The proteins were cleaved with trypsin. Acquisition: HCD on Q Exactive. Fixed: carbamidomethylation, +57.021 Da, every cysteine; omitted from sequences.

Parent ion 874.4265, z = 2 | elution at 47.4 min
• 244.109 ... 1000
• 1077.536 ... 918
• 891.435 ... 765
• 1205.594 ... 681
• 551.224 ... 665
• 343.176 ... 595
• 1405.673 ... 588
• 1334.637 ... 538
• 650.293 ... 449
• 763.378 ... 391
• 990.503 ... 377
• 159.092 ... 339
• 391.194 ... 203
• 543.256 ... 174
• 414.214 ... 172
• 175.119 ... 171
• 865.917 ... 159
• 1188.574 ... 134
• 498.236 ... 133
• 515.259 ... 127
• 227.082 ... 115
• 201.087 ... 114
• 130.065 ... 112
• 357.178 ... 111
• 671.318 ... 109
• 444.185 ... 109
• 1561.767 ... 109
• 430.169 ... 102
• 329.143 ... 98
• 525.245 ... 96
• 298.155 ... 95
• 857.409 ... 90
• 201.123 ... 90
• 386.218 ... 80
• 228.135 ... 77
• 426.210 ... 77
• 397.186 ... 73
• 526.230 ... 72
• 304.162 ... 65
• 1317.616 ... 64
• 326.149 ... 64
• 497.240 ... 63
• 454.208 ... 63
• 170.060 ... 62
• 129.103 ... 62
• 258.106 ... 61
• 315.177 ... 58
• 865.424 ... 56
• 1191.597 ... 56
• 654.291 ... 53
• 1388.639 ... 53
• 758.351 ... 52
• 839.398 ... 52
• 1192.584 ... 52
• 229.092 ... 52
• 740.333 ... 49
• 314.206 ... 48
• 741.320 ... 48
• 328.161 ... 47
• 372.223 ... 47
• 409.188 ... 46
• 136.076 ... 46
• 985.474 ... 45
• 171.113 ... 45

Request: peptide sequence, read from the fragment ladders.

The precursor sits at m/z 874.4265 with charge 2+, so the neutral mass is 1746.838 Da.

y series from the C-terminal end, starting value H2O + H+ (19.018):
y1 175.119: +156.101 = R
y2 304.162: +129.043 = E
y3 391.194: +87.032 = S
y4 551.224: +160.030 = C(+57.02)
y5 650.293: +99.069 = V
y6 763.378: +113.085 = L/I
y7 891.435: +128.057 = Q
y8 990.503: +99.068 = V
y9 1077.536: +87.033 = S
y10 1205.594: +128.058 = Q
y11 1334.637: +129.043 = E
y12 1405.673: +71.036 = A
y? 1561.767: +156.094 = a gap that fits R, or G + V (order open)
From the last y ion to the whole peptide (MH+): 186.08 = W

b fragments, read from the N-terminus, starting with one proton (1.007):
b2 244.109: +243.102 = a gap that fits D + Q, or E + N, or G + W (order open)
b3 343.176: +99.067 = V
b4 414.214: +71.038 = A
b5 543.256: +129.042 = E
b6 671.318: +128.062 = Q
b7 758.351: +87.033 = S
b8 857.409: +99.058 = V
b9 985.474: +128.065 = Q

Given the precursor mass, the b ion at 244.109 and the y ion at 1561.767 break bonds that are 57.02 apart: G

This spectrum was matched to WGVAEQSVQLVCSER, which has a computed mass of 1746.836 Da. Note that the steps do not separate L from I.

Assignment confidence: very strong
Assignments:
159.09  imm. W
171.11  internal VA
175.12  y1
201.09  internal AE
228.14  internal VQ
244.11  b2
258.11  internal EQ
304.16  y2
329.14  internal AEQ
343.18  b3
357.18  internal GVAE
386.22  a4
391.19  y3
414.21  b4
515.26  a5
525.25  b5-H2O
543.26  b5
551.22  y4
650.29  y5
654.29  b6-NH3
671.32  b6
740.33  b7-H2O
741.32  b7-NH3
758.35  b7
763.38  y6
839.40  b8-H2O
857.41  b8
865.42  precursor-H2O(2+)
865.92  precursor-NH3(2+)
891.44  y7
985.47  b9
990.50  y8
1077.54  y9
1188.57  y10-NH3
1205.59  y10
1317.62  y11-NH3
1334.64  y11
1388.64  y12-NH3
1405.67  y12
1561.77  y14